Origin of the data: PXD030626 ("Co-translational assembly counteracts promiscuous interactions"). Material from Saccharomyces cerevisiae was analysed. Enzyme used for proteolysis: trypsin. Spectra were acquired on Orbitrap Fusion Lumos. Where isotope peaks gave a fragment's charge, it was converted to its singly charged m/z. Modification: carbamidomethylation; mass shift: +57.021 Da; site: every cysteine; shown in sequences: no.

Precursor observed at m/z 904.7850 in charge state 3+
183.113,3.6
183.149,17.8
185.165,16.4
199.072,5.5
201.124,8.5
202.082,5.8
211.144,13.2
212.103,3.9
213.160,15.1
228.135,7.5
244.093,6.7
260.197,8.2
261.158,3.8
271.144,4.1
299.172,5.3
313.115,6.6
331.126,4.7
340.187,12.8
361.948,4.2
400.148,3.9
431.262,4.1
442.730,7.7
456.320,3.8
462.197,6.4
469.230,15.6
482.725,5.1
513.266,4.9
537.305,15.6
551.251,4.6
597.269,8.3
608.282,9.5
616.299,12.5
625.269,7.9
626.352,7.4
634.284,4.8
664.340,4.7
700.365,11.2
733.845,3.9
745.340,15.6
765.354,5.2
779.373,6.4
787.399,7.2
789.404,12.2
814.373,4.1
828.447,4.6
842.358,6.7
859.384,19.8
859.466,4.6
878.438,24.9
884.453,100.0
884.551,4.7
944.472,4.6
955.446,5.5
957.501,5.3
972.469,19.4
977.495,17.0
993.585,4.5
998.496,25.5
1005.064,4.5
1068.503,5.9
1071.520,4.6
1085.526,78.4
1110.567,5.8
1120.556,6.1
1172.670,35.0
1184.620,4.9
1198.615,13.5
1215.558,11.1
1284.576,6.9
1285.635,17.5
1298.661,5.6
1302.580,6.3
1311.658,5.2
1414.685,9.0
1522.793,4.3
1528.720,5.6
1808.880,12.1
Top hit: VLPLEEFENLNESLSNPSYNYLK
Confidence in the match: almost certain, 99%
Modified residues: none; Molecular formula: C123H186N28O41; Calculated mass: 2711.3330 Da; Share of listed intensity explained: 63%; Backbone bonds with an ion: 14 of 22; Observed mass: 2711.333 Da
Matched peaks: [(183.113, "internal SL-H2O"), (183.149, "internal LP-CO"), (185.165, "a2"), (201.124, "internal SL"), (202.082, "internal SN"), (211.144, "internal LP"), (212.103, "internal NP"), (213.160, "b2"), (228.135, "internal NL"), (244.093, "internal EN"), (260.197, "y2"), (313.115, "internal NES-H2O"), (331.126, "internal NES"), (340.187, "internal PLE"), (442.730, "y7++"), (462.197, "internal NPSY"), (469.230, "internal PLEE"), (537.305, "y4"), (616.299, "internal PLEEF"), (700.365, "y5"), (745.340, "internal PLEEFE"), (787.399, "y6"), (828.447, "b7"), (878.438, "y15++"), (884.453, "y7"), (957.501, "b8"), (998.496, "y8"), (1068.503, "y9-NH3"), (1085.526, "y9"), (1184.620, "b10"), (1198.615, "y10"), (1285.635, "y11"), (1298.661, "b11"), (1414.685, "y12"), (1528.720, "y13")]